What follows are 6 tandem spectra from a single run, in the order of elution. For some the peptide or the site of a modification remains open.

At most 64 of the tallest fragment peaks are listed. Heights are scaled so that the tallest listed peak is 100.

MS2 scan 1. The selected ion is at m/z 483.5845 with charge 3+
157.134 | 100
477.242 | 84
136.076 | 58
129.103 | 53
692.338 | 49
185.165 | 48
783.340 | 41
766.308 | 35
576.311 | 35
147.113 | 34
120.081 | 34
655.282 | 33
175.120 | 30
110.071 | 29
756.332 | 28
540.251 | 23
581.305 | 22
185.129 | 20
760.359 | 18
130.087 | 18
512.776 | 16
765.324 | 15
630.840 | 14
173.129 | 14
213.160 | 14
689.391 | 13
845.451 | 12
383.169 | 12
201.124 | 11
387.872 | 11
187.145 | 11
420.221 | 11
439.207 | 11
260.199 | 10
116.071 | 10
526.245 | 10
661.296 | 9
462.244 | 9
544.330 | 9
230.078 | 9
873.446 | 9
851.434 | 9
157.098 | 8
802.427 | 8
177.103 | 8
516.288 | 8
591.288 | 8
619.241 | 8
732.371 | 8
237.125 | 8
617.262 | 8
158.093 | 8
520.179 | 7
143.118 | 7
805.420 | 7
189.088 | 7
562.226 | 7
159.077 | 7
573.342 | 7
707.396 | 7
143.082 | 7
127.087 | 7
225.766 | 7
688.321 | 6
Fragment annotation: 175.120 [y1]; 420.221 [y4]; 477.242 [y5]; 576.311 [y6]; 689.391 [y7]; 512.776 [y10++]; 581.305 [y11++]; 387.872 [y11+++]; 630.840 [y12++]; 189.088 [b2]; 562.226 [b5]; 661.296 [b6]; 760.359 [b7]; 873.446 [b8]; 158.093 [y1-NH3]; 732.371 [a7]; 845.451 [a8]; 110.071 [H immonium]
Peptide call: STVHDVVLVGGSTR and a sodium ion in place of a proton (+21.982 Da), position not fixed by the fragments [0.55]; alternatively STVHDVVIVGGSTR, carrying a sodium ion in place of a proton (+21.982 Da) at an undetermined site [0.30]

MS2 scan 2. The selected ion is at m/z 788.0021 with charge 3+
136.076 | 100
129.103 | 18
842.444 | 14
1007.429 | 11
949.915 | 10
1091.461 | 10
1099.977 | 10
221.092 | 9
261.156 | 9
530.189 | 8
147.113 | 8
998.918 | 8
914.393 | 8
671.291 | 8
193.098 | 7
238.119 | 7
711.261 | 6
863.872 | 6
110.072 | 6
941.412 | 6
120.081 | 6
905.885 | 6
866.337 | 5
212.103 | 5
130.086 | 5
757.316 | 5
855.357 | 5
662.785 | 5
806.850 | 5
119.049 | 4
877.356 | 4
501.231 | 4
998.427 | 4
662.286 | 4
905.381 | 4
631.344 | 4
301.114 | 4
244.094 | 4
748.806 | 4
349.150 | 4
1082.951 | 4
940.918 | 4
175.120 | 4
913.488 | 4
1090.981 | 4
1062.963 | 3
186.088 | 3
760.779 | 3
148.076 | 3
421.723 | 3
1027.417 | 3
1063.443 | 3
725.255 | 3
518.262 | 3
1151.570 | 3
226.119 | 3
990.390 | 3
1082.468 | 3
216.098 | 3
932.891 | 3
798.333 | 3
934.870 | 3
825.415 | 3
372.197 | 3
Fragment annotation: 147.113 [y1]; 261.156 [y2]; 518.262 [y4]; 631.344 [y5]; 842.444 [y7]; 421.723 [y7++]; 671.291 [y12++]; 757.316 [y14++]; 806.850 [y15++]; 863.872 [y16++]; 914.393 [y17++]; 949.915 [y18++]; 1007.429 [y19++]; 1099.977 [y21++]; 221.092 [b2]; 349.150 [b3]; 129.103 [y1-H2O]; 130.086 [y1-NH3]; 501.231 [y4-NH3]; 825.415 [y7-NH3]; 662.286 [y12-H2O++]; 662.785 [y12-NH3++]; 748.806 [y14-NH3++]; 798.333 [y15-NH3++]; 855.357 [y16-NH3++]; 905.885 [y17-NH3++]; 940.918 [y18-H2O++]; 941.412 [y18-NH3++]; 998.427 [y19-H2O++]; 998.918 [y19-NH3++]; 1091.461 [y21-NH3++]; 193.098 [a2]; 186.088 [int GQ]; 212.103 [int PN]; 216.098 [int TN]; 244.094 [int QD]; 301.114 [int GQD]; 120.081 [F immonium]; 136.076 [Y immonium]
Peptide call: YGQDATNVGDEGGFAPNIQENK with a calcium ion in place of two protons (+37.947 Da) (unlocalised) [0.90]

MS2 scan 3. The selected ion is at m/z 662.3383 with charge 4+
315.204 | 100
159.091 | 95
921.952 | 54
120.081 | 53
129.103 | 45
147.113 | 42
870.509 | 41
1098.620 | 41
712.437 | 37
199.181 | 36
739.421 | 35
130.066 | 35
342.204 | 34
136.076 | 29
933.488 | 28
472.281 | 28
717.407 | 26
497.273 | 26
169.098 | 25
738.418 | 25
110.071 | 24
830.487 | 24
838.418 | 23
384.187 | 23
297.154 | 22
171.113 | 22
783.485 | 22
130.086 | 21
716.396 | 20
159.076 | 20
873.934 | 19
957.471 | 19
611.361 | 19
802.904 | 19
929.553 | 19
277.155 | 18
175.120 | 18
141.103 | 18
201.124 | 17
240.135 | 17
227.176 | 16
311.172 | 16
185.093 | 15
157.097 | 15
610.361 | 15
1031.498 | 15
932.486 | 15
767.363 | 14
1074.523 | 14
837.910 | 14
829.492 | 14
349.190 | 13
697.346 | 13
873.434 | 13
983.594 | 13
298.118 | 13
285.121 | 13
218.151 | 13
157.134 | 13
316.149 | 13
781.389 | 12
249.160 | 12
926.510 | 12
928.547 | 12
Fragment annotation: 147.113 [y1]; 472.281 [y4]; 837.910 [y18++]; 873.434 [y19++]; 921.952 [y20++]; 957.471 [y21++]; 1074.523 [y23++]; 171.113 [b2]; 129.103 [y1-H2O]; 130.086 [y1-NH3]; 130.066 [y2-NH3++]; 240.135 [int APA]; 311.172 [int APAA]; 120.081 [F immonium]; 838.418 [y18++ 13C]; 873.934 [y19++ 13C]
Peptide call: LGVSAASFAPAAAVAAPAAAAAEEAPVEK + a potassium ion in place of a proton (+37.956 Da) (site open) [0.40]

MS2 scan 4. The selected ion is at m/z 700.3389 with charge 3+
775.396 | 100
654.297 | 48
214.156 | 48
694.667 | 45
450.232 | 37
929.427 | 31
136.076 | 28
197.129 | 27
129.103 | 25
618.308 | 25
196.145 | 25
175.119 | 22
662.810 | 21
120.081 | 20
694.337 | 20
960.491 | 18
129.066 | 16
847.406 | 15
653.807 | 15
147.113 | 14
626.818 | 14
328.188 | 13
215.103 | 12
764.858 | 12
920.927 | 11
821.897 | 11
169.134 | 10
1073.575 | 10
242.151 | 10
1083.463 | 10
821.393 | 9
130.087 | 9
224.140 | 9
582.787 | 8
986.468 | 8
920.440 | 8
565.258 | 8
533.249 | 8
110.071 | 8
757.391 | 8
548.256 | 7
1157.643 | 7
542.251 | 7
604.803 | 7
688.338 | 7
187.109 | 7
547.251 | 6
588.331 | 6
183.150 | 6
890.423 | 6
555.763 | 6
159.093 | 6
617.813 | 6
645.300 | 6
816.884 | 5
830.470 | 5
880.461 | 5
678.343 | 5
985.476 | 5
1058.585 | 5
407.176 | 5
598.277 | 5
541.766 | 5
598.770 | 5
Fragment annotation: 175.119 [y1]; 450.232 [y4]; 565.258 [y5]; 678.343 [y6]; 775.396 [y7]; 598.277 [y11++]; 764.858 [y14++]; 821.393 [y15++]; 242.151 [b2]; 547.251 [y5-H2O]; 757.391 [y7-H2O]; 920.440 [y17-H2O++]; 920.927 [y17-NH3++]; 224.140 [b2-H2O]; 214.156 [a2]; 694.337 [precursor-H2O+++]; 694.667 [precursor-NH3+++]; 136.076 [Y immonium]; 821.897 [y15++ 13C]
Peptide call: QISELGIYPAVDPLDSTSR, carrying a potassium ion in place of a proton (+37.956 Da) at an undetermined site [0.90]

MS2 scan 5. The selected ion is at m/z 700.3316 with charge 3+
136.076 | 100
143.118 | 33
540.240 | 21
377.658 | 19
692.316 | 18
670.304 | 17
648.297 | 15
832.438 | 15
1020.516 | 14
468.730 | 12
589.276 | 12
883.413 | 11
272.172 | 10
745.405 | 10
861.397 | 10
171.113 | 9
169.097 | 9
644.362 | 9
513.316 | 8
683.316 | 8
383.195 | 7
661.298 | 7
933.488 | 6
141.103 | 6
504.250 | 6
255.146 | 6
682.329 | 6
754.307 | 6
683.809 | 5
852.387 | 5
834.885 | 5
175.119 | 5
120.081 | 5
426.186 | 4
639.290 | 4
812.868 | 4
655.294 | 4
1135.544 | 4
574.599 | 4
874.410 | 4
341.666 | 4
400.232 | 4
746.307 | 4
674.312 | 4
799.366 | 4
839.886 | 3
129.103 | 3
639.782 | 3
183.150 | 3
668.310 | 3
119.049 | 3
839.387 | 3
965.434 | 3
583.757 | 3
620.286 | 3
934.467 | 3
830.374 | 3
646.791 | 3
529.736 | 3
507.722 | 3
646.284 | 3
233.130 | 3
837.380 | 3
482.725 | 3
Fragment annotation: 175.119 [y1]; 272.172 [y2]; 400.232 [y3]; 513.316 [y4]; 644.362 [y5]; 745.405 [y6]; 832.438 [y7]; 933.488 [y8]; 1020.516 [y9]; 1135.544 [y10]; 799.366 [y14++]; 834.885 [y15++]; 883.413 [y16++]; 589.276 [y16+++]; 171.113 [b2]; 754.307 [b7]; 255.146 [y2-NH3]; 874.410 [y16-H2O++]; 143.118 [a2]; 141.103 [int PA-CO]; 169.097 [int PA]; 136.076 [Y immonium]
Peptide call: GIYPAVDPLDSTSTMLQPR with a calcium ion in place of two protons (+37.947 Da); the site is not settled [0.90]

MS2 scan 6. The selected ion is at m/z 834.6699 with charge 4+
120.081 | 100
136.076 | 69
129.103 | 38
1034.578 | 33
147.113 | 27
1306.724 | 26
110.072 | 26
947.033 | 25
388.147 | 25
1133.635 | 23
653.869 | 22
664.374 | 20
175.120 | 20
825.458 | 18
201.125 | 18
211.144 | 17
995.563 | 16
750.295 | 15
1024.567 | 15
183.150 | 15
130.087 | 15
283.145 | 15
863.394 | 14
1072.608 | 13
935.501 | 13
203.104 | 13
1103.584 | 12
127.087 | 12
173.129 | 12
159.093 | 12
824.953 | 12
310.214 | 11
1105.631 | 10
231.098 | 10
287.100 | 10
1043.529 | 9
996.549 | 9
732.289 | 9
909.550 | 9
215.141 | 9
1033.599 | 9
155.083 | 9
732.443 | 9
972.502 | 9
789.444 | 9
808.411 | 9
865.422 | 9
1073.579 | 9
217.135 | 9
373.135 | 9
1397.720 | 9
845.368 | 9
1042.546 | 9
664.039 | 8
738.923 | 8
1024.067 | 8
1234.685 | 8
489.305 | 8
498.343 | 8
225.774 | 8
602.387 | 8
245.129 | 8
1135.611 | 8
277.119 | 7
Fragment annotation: 147.113 [y1]; 489.305 [y5]; 602.387 [y6]; 909.550 [y9]; 1072.608 [y10]; 1306.724 [y12]; 653.869 [y12++]; 738.923 [y14++]; 789.444 [y15++]; 824.953 [y16++]; 947.033 [y18++]; 995.563 [y19++]; 664.039 [y19+++]; 1024.067 [y20++]; 231.098 [b2]; 750.295 [b7]; 863.394 [b8]; 129.103 [y1-H2O]; 130.087 [y1-NH3]; 201.125 [y4-NH3++]; 732.289 [b7-H2O]; 845.368 [b8-H2O]; 203.104 [a2]; 127.087 [int GP-CO]; 155.083 [int GP]; 183.150 [int LP-CO]; 211.144 [int LP]; 215.141 [int TI]; 217.135 [int PF-CO]; 245.129 [int PF]; 277.119 [int EF]; 373.135 [int EGGE]; 110.072 [H immonium]; 120.081 [F immonium]; 136.076 [Y immonium]; 664.374 [y19+++ 13C]; 825.458 [y16++ 13C]; 1024.567 [y20++ 13C]
Peptide call: TEGGEEFIFYDGPPFATGLPHYGHILAGTIK as its M+1 isotope [0.99]
Modified residues: none
Monoisotopic mass: 3333.6346 Da
Backbone bonds with an ion: 15 of 30
Residues the ladder does not order: T1-E2, G3-F7, F9-D11, P14-F15, G18-L19, P20-H21, G23-I25, A27-I30

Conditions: Organism(s): Triticum aestivum. Protoplasts harvested 16 h after transfection, lysed, immunoprecipitated on beads, glycine elution; SDS lysis, overnight trypsin digestion, C18 desalting; nanoLC (Easy nLC) Q Exactive LC-MS/MS, data-dependent acquisition. The sample: material: protoplasts; genotype: transient expression of TaSGT1-GFP; treatment: bait TaSGT1-GFP; time: 16 h after transfection; extract: immunoprecipitation eluate. Proteolytic enzyme: trypsin. These are HCD spectra.